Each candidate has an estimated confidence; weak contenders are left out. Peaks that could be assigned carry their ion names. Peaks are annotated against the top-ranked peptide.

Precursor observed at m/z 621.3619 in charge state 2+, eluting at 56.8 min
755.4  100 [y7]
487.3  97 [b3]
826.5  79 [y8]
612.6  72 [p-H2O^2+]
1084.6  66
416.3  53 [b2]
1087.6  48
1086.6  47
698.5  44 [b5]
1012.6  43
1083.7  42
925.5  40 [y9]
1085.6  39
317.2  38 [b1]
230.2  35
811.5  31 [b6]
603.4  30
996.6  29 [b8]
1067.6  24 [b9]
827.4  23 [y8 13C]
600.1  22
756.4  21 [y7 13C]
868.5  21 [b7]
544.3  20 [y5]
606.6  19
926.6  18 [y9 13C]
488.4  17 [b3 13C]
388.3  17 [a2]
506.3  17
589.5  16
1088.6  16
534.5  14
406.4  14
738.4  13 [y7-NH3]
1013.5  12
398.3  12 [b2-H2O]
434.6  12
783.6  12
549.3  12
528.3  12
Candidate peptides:
  (tmt)-SVAPNLGQAR	0.99
Modifications: a TMT 6/10/11-plex tag on the N-terminus | Formula: C50[13C]4H93N16[15N]O16 | Calculated mass: 1240.7091 Da | Precursor error: +0.1 ppm | Explained intensity: 59% | Cleavages seen: 8 of 9 | Protein: Isoform 2 of C-terminal-binding protein 2 (Ctbp2, P56546-2) | Residues whose order the peaks leave open: P4-N5

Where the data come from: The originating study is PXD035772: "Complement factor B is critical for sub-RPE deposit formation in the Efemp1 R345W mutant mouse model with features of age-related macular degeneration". Organism: Mus musculus. The protease here was trypsin. Fragmentation was carried out by CID, with Orbitrap Fusion Lumos as the instrument. MS2 resolution: low (0.5 m/z tolerance).